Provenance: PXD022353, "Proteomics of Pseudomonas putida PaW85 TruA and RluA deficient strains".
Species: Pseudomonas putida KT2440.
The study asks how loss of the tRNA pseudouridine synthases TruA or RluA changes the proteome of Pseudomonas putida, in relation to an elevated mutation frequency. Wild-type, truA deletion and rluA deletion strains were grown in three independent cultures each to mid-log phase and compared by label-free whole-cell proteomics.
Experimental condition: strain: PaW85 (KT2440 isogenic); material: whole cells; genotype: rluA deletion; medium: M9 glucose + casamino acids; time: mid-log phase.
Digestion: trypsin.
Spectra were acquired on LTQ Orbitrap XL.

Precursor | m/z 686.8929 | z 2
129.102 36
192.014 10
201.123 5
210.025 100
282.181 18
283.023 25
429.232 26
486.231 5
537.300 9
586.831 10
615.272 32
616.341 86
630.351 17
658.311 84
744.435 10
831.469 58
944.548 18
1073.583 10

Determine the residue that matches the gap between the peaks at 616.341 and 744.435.
The spacing comes out at 128.094. That corresponds to lysine (K), residue mass 128.095.

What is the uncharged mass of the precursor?
1371.771 Da, which is the difference m/z − 1.00728 multiplied by 2.

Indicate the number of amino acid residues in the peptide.
It has 13 residues.

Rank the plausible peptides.
LSVELSKPTATAR [99%]

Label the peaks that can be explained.
m/z 201.12: b2
m/z 282.18: b3-H2O
m/z 429.23: b4
m/z 537.30: y10(2+)
m/z 586.83: y11(2+)
m/z 616.34: y6
m/z 630.35: y12(2+)
m/z 744.44: y7
m/z 831.47: y8
m/z 944.55: y9
m/z 1073.58: y10